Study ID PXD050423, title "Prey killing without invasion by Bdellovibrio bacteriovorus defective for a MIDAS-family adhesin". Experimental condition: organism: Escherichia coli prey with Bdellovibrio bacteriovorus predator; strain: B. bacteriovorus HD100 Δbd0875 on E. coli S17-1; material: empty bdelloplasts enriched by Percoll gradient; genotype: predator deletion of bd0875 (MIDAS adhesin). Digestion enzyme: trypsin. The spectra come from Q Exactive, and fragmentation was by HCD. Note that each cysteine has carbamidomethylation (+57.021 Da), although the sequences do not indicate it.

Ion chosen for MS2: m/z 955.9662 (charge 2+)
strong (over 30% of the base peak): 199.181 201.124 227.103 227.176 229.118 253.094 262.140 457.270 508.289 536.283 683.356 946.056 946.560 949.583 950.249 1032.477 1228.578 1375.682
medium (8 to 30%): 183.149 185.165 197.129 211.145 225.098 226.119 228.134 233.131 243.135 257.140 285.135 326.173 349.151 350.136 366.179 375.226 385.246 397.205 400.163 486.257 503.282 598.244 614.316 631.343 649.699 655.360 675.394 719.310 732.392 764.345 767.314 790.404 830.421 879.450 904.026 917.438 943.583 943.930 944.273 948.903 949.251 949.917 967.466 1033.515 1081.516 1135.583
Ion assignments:
mz,ion
262.140,y2
375.226,y3
503.282,y4
631.343,y5
732.392,y6
879.450,y7
1081.516,y9
1228.578,y10
536.283,b5
683.356,b6
830.421,b7
917.438,b8
1032.477,b9
486.257,y4-NH3
614.316,y5-NH3
508.289,a5
655.360,a6
350.136,int FSD
366.179,int LDH
400.163,int DHF
Possible identities:
1. AVLDHFFSDFTQQLDK [0.99]
Formula: C88H127N21O27
Theoretical neutral mass: 1909.9210 Da
Error: -1.7 ppm
Matched intensity: 33%
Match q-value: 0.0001
Measured neutral mass: 1909.918 Da
Order not fixed by the main ion series: A1-H5, D15-K16